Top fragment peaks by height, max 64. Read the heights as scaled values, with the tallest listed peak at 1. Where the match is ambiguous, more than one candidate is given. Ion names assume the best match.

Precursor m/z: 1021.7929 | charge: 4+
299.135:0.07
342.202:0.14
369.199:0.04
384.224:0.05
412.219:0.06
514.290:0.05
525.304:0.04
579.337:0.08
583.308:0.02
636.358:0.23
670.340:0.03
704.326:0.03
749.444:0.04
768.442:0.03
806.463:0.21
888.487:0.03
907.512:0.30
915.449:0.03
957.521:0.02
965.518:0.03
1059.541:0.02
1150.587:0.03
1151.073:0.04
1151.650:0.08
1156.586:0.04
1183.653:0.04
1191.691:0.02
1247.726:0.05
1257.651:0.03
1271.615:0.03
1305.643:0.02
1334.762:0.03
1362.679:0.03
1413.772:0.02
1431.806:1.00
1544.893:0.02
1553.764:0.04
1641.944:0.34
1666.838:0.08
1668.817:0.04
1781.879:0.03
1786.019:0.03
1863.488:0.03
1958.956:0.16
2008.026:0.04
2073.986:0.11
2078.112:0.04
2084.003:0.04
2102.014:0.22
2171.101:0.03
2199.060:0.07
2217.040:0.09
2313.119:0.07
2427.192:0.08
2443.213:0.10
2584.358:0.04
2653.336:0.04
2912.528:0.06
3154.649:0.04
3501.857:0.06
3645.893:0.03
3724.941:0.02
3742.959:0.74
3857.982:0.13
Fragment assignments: 369.199 -> y3, 579.337 -> y5, 636.358 -> y6, 749.444 -> y7, 806.463 -> y8, 907.512 -> y9, 1247.726 -> y13, 1334.762 -> y14, 1431.806 -> y15, 1544.893 -> y16, 1641.944 -> y17, 957.521 -> y19(2+), 2584.358 -> y25, 2912.528 -> y28, 3154.649 -> y30, 3501.857 -> y33, 3645.893 -> y35, 3742.959 -> y36, 3857.982 -> y37, 342.202 -> b3, 583.308 -> b6, 670.340 -> b7, 1059.541 -> b10, 2008.026 -> b19, 2171.101 -> b20, 1150.587 -> b21(2+), 2443.213 -> b22, 2653.336 -> b24, 3724.941 -> y36-H2O, 299.135 -> PSGG internal, 412.219 -> PSGGI internal, 525.304 -> PSGGII internal
Proposed sequence: LLDPGSSFLELSQLAGHELYEE(+14.02)PLPSGGIITGIGPIHGR (confidence 60%); else LLDPGSSFLELSQLAGHELYE(+14.02)EPLPSGGIITGIGPIHGR (confidence 25%)
Protein match: Methylcrotonoyl-CoA carboxylase beta chain, mitochondrial (MCCB, Q9LDD8); Protein's organism: Arabidopsis thaliana

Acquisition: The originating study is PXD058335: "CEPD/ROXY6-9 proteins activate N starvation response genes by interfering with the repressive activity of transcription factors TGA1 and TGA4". The sample comes from Arabidopsis thaliana. Recorded for this sample: strain: Col-0; material: root; treatment: biotin 150 µM, 1 h; extract: streptavidin pull-down of biotinylated proteins. The proteins were cleaved with trypsin. Instrument | Q Exactive HF. Processing: isotope clusters collapsed and converted to charge 1; other peaks left as measured.